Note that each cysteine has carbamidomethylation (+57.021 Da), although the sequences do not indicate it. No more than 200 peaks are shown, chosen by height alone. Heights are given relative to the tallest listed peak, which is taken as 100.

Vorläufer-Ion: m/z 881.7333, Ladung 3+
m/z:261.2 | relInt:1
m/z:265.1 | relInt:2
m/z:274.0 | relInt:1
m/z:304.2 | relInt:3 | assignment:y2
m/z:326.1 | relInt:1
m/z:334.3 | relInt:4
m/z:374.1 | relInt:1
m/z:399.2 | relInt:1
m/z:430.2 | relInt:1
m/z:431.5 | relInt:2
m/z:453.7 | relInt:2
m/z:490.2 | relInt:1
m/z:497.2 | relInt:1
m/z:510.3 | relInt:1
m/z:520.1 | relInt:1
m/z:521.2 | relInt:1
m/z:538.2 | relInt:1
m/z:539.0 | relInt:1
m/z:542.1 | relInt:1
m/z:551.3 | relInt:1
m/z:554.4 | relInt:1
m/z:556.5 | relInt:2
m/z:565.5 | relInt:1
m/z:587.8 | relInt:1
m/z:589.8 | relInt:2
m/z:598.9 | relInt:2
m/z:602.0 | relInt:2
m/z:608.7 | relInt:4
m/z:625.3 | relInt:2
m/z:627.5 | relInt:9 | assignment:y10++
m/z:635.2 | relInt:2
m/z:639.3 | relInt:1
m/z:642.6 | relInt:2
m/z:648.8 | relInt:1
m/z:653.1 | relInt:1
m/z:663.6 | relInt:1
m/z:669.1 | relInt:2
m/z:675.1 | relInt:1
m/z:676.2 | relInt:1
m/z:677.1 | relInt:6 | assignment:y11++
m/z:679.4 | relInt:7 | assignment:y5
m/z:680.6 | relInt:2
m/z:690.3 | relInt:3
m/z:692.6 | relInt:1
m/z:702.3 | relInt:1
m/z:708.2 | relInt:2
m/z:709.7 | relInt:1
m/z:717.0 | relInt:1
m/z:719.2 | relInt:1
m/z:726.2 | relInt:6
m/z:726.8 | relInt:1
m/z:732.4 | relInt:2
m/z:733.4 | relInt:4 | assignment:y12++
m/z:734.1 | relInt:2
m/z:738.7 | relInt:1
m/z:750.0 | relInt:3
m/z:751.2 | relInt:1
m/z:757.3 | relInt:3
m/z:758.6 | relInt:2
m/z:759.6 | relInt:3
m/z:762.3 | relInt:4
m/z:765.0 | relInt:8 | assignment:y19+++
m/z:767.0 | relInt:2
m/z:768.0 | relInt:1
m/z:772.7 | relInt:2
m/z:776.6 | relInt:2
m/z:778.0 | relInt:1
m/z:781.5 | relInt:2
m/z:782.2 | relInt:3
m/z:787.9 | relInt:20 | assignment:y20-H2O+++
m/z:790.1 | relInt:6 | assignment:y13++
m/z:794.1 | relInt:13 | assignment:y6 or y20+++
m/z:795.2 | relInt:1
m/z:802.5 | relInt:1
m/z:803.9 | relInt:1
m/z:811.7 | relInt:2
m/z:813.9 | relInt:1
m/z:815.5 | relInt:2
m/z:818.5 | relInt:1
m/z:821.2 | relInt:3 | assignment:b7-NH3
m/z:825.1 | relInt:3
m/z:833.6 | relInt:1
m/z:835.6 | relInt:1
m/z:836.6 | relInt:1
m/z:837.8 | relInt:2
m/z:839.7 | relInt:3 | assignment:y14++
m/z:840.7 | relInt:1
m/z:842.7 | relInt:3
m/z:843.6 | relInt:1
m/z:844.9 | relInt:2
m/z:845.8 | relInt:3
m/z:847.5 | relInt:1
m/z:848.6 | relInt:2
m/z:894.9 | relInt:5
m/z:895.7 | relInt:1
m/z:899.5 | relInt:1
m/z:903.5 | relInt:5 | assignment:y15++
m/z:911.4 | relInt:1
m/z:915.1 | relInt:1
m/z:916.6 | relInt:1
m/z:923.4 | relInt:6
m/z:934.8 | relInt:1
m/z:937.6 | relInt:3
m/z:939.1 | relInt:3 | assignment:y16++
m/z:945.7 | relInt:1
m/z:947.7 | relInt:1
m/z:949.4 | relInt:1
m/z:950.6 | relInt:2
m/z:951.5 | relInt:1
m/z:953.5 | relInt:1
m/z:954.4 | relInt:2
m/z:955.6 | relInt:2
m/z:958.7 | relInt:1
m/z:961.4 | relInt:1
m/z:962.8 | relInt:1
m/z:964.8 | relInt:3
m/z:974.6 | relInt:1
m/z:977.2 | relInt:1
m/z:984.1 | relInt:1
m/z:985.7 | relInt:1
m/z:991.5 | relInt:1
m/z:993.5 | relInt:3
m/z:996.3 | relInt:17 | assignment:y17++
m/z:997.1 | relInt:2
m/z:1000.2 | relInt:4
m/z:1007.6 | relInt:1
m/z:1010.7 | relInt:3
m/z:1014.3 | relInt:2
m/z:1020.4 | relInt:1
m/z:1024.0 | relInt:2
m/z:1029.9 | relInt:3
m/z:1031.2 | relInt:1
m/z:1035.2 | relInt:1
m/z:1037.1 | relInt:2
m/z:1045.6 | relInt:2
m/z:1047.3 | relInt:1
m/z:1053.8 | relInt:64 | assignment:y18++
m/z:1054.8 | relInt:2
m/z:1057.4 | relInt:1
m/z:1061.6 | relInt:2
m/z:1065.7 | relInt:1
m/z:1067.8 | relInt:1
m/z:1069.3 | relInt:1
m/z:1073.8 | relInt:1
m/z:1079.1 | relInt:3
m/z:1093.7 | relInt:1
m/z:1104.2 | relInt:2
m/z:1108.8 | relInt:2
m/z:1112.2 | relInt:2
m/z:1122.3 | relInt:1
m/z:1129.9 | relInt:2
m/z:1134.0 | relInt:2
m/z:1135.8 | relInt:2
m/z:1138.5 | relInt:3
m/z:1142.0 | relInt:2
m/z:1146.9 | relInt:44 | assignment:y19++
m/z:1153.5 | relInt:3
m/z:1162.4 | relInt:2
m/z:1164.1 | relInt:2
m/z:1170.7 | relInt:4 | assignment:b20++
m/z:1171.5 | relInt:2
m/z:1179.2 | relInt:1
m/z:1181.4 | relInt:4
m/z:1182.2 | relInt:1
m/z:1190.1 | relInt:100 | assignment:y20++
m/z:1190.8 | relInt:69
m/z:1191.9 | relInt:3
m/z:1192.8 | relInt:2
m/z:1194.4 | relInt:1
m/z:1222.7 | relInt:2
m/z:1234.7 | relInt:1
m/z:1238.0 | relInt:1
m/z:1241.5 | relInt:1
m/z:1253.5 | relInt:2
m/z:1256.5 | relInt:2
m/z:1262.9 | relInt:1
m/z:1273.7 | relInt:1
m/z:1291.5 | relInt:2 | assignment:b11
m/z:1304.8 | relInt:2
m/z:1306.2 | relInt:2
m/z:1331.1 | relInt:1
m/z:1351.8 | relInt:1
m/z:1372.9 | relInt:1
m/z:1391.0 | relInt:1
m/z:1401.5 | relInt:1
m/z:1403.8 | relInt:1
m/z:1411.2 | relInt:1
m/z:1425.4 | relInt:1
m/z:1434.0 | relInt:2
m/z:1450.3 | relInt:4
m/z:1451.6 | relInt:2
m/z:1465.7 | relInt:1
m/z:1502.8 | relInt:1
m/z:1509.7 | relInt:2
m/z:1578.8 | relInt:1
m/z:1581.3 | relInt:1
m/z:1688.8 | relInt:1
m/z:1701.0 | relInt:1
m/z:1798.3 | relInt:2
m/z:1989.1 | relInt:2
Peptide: TYSWDNAQVILVGNKCDMEDER, low / TYSWDNAQVLLVGNKCDMEDER, low
Measured neutral mass: 2642.178 Da

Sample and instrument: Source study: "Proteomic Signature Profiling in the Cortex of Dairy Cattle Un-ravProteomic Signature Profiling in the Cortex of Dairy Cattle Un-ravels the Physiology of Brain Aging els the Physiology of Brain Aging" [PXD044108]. The analysed material came from Bos taurus. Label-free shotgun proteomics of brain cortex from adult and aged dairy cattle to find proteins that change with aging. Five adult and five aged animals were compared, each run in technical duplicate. Experimental condition: material: brain cortex; health: healthy; treatment: aged (16-24 years). Enzyme: trypsin. Recorded with CID fragmentation (instrument: LTQ Orbitrap). The fragment scans are low resolution (about ±0.5 m/z).